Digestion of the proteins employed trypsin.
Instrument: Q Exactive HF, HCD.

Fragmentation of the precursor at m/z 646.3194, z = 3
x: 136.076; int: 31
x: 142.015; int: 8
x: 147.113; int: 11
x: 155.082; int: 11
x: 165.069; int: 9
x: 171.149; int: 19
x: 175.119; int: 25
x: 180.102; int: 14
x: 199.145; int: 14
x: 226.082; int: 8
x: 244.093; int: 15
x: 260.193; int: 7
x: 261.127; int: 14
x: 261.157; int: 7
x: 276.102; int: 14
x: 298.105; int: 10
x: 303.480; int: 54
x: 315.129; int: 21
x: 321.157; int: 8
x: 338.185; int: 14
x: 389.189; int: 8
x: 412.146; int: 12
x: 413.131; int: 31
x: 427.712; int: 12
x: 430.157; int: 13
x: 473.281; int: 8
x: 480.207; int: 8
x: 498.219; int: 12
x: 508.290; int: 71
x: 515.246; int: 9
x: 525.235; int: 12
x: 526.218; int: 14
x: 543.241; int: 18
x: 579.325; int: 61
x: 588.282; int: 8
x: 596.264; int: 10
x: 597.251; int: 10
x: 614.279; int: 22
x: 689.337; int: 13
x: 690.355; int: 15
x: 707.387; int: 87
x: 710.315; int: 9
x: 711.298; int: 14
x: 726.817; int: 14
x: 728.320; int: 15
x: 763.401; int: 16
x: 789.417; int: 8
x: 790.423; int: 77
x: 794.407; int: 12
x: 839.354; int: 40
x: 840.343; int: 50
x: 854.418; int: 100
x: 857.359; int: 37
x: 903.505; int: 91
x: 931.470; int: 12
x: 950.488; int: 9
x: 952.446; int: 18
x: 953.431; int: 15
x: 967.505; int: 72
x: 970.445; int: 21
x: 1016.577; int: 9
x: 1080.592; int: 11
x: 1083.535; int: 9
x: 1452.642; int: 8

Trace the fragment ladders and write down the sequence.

From precursor m/z 646.3194 and charge 3+, the neutral mass comes to 1935.936 Da.

The y series is read from the C-terminus and starts from water plus a proton (19.018):
y1 175.119: +156.101 = R
y2 338.185: +163.066 = Y
y4 508.290: +170.105 = maybe A + V, or G + L/I; order not shown
y5 579.325: +71.035 = A
y6 707.387: +128.062 = Q
y7 854.418: +147.031 = M(+15.99)
y8 967.505: +113.087 = L/I
y9 1080.592: +113.087 = L/I
Gap from the last y ion to MH+: 856.35 = residues not identified by this step

Series: b; read from: N-terminus; start: a proton (1.007):
b(n) 315.129: +314.122 = maybe Q + W; order not shown
b(n) 430.157: +115.028 = D
b(n) 543.241: +113.084 = L/I
b(n) 614.279: +71.038 = A
b(n) 728.320: +114.041 = N
b(n) 857.359: +129.039 = E
b(n) 970.445: +113.086 = L/I
b(n) 1083.535: +113.090 = L/I

So far the sequence reads [314.122]DLANELLM[+15.9949]QA[170.105]YR, with masses in place of the unread parts. Each L may be isoleucine.

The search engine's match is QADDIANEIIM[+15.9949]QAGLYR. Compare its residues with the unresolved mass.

314.122 = QAD (calculated 314.123)
170.105 = GL (calculated 170.106)
The peptide's calculated mass is 1935.936 Da.

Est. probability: 98%
Interpreted peaks:
m/z 136.076: imm(Y)
m/z 175.119: y1
m/z 226.082: int(NE-H2O)
m/z 244.093: int(NE)
m/z 261.127: int(IM[+15.9949])
m/z 276.102: int(M[+15.9949]Q)
m/z 298.105: b3-NH3
m/z 315.129: b3
m/z 321.157: y2-NH3
m/z 338.185: y2
m/z 412.146: b4-H2O
m/z 413.131: b4-NH3
m/z 427.712: y7(2+)
m/z 430.157: b4
m/z 508.290: y4
m/z 515.246: a5
m/z 525.235: b5-H2O
m/z 526.218: b5-NH3
m/z 543.241: b5
m/z 579.325: y5
m/z 596.264: b6-H2O
m/z 597.251: b6-NH3
m/z 614.279: b6
m/z 689.337: y12-NH3(2+)
m/z 690.355: y6-NH3
m/z 707.387: y6
m/z 710.315: b7-H2O
m/z 711.298: b7-NH3
m/z 728.320: b7
m/z 790.423: y7-CH4SO
m/z 839.354: b8-H2O
m/z 840.343: b8-NH3
m/z 854.418: y7
m/z 857.359: b8
m/z 903.505: y8-CH4SO
m/z 950.488: y8-NH3
m/z 952.446: b9-H2O
m/z 953.431: b9-NH3
m/z 967.505: y8
m/z 970.445: b9
m/z 1080.592: y9
m/z 1083.535: b10